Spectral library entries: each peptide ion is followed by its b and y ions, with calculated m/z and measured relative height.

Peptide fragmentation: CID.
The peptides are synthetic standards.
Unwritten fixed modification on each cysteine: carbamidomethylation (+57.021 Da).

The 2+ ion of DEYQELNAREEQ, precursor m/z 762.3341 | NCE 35
245.077	10 <b2>
276.119	2 <y2>
405.162	7 <y3>
408.140	16 <b3>
430.217	1 <y7(2+)>
536.199	13 <b4>
558.768	5 <y9(2+)>
560.257	5 <b9(2+)>
561.263	53 <y4>
624.778	11 <b10(2+)>
632.300	56 <y5>
640.299	39 <y10(2+)>
665.241	38 <b5>
689.299	100 <b11(2+)>
704.821	9 <y11(2+)>
746.343	68 <y6>
778.325	32 <b6>
859.427	43 <y7>
892.368	22 <b7>
963.405	46 <b8>
988.469	41 <y8>
1116.528	16 <y9>
1119.506	55 <b9>
1248.549	20 <b10>
1279.591	5 <y10>
1377.592	34 <b11>

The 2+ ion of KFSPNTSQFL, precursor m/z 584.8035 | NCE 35
276.171	13 <b2>
279.170	38 <y2>
338.177	1 <b6(2+)>
363.203	41 <b3>
407.229	6 <y3>
445.722	5 <b8(2+)>
460.255	1 <b4>
494.261	16 <y4>
519.256	100 <b9(2+)>
574.298	7 <b5>
595.309	3 <y5>
675.346	38 <b6>
709.352	2 <y6>
762.378	16 <b7>
806.404	44 <y7>
890.437	67 <b8>
893.436	13 <y8>
1037.505	21 <b9>
1040.505	1 <y9>

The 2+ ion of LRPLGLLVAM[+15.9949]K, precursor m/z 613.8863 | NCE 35
269.179	2 <b5(2+)>
270.192	36 <b2>
289.173	1 <y5(2+)>
294.148	20 <y2>
325.721	1 <b6(2+)>
365.185	30 <y3>
367.245	1 <b3>
374.225	1 <y7(2+)>
382.263	9 <b7(2+)>
430.767	1 <y8(2+)>
431.797	31 <b8(2+)>
464.254	17 <y4>
467.316	24 <b9(2+)>
479.294	7 <y9(2+)>
480.329	8 <b4>
537.351	5 <b5>
540.834	13 <b10(2+)>
557.344	4 <y10(2+)>
577.338	12 <y5>
650.435	21 <b6>
690.422	2 <y6>
747.443	9 <y7>
763.519	55 <b7>
860.527	1 <y8>
862.587	100 <b8>
933.624	87 <b9>
957.580	73 <y9>
1080.660	35 <b10>
1113.681	1 <y10>

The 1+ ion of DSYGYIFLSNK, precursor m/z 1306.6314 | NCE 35
366.130	1 <b3>
423.151	1 <b4>
461.272	16 <y4>
586.214	10 <b5>
608.340	53 <y5>
699.298	15 <b6>
721.424	20 <y6>
846.367	24 <b7>
884.488	10 <y7>
941.509	45 <y8>
959.451	22 <b8>
1046.483	14 <b9>
1104.572	20 <y9>
1160.526	4 <b10>
1191.604	100 <y10>

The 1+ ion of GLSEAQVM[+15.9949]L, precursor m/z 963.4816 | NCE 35
279.137	2 <y2>
378.206	8 <y3>
387.187	2 <b4>
458.225	5 <b5>
506.264	12 <y4>
577.301	14 <y5>
586.283	20 <b6>
685.352	100 <b7>
706.344	6 <y6>
793.376	18 <y7>
832.387	65 <b8>
906.460	1 <y8>

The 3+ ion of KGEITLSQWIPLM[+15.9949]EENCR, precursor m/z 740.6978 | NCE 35
225.100	1 <y3(2+)>
265.153	1 <b5(2+)>
315.166	1 <b3>
335.150	2 <y2>
354.142	1 <y5(2+)>
365.211	1 <b7(2+)>
427.660	1 <y6(2+)>
428.250	3 <b4>
429.240	1 <b8(2+)>
449.193	3 <y3>
484.202	1 <y7(2+)>
522.280	22 <b9(2+)>
529.298	2 <b5>
532.729	100 <y8(2+)>
578.822	24 <b10(2+)>
589.271	7 <y9(2+)>
627.348	4 <b11(2+)>
642.382	5 <b6>
682.310	4 <y10(2+)>
683.890	4 <b12(2+)>
707.278	8 <y5>
729.414	8 <b7>
757.408	3 <b13(2+)>
789.856	2 <y12(2+)>
821.929	2 <b14(2+)>
846.398	2 <y13(2+)>
854.313	8 <y6>
857.473	10 <b8>
886.450	5 <b15(2+)>
943.472	6 <b16(2+)>
953.464	1 <y15(2+)>
967.397	3 <y7>
1017.985	1 <y16(2+)>
1023.487	3 <b17(2+)>
1043.552	28 <b9>
1046.495	3 <y17(2+)>
1064.450	88 <y8>
1156.636	35 <b10>
1177.534	2 <y9>
1253.689	1 <b11>
1363.613	1 <y10>
1366.773	1 <b12>
1491.672	1 <y11>
1513.808	1 <b13>

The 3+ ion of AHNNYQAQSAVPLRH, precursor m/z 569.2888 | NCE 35
209.103	5 <b2>
213.135	1 <y3(2+)>
219.098	1 <b4(2+)>
261.661	13 <y4(2+)>
300.630	1 <b5(2+)>
311.195	5 <y5(2+)>
312.178	2 <y2>
323.146	1 <b3>
346.714	1 <y6(2+)>
364.659	2 <b6(2+)>
390.230	4 <y7(2+)>
400.178	7 <b7(2+)>
425.262	3 <y3>
437.189	2 <b4>
454.259	4 <y8(2+)>
464.207	7 <b8(2+)>
489.778	8 <y9(2+)>
522.315	100 <y4>
543.242	17 <b10(2+)>
553.807	3 <y10(2+)>
592.776	8 <b11(2+)>
600.253	4 <b5>
621.383	21 <y5>
635.339	2 <y11(2+)>
641.302	1 <b12(2+)>
692.360	19 <y12(2+)>
692.420	19 <y6>
697.844	1 <b13(2+)>
728.311	9 <b6>
749.381	35 <y13(2+)>
775.895	16 <b14(2+)>
779.452	19 <y7>
799.348	8 <b7>
907.511	3 <y8>
927.407	4 <b8>
978.548	1 <y9>
1014.439	1 <b9>
1085.476	6 <b10>
1106.607	1 <y10>
1184.544	5 <b11>
1394.681	1 <b13>

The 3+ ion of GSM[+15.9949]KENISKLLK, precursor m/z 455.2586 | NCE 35
145.061	6 <b2>
147.113	16 <y1>
187.144	1 <y3(2+)>
251.192	1 <y4(2+)>
260.197	7 <y2>
275.121	2 <b5(2+)>
292.096	5 <b3>
294.708	19 <y5(2+)>
332.142	7 <b6(2+)>
351.250	11 <y6(2+)>
373.281	19 <y3>
388.684	11 <b7(2+)>
408.271	34 <y7(2+)>
420.191	6 <b4>
432.200	6 <b8(2+)>
472.792	11 <y8(2+)>
496.247	3 <b9(2+)>
501.376	20 <y4>
536.840	26 <y9(2+)>
549.234	12 <b5>
552.790	11 <b10(2+)>
588.408	100 <y5>
609.332	54 <b11(2+)>
610.358	74 <y10(2+)>
653.874	4 <y11(2+)>
663.277	25 <b6>
701.492	8 <y6>
776.361	9 <b7>
815.535	2 <y7>
863.393	3 <b8>
944.578	1 <y8>
991.488	1 <b9>
1072.672	1 <y9>
1104.572	1 <b10>